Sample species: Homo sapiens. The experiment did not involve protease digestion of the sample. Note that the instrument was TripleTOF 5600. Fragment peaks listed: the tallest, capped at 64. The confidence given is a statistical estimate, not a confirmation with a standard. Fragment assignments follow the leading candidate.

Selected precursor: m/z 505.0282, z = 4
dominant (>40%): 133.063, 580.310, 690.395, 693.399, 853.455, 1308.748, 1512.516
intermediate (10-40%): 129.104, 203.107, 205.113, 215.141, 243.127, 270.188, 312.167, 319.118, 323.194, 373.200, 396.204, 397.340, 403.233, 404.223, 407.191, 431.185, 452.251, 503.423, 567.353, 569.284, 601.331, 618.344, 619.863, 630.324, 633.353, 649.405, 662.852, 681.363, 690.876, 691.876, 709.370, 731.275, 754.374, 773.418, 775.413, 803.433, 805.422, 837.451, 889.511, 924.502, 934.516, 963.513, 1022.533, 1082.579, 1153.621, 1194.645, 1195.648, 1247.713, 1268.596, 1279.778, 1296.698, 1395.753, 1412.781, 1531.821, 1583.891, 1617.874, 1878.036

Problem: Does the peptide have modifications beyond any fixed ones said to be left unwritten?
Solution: No.

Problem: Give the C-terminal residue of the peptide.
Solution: L/I, leucine or isoleucine.

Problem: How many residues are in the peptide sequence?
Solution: It has 16 residues.

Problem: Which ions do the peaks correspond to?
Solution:
580.31	y4
693.40	y5
1195.65	b10
773.42	y12++
691.88	y11++
1082.58	b9
837.45	y13++
662.85	b11++
618.34	y10++
601.33	y14+++
1022.53	y8
805.42	y6-NH3

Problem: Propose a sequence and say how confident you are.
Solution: SQKKYFGRSLELYREL - almost certain, 99%

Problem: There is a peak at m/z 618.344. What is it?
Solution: m/z 618.344: y10++, the last 10 residues (GRSLELYREL), charge 2+.

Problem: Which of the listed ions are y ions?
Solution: y4, y5, y8, y10, y11, y12, y13 and y14.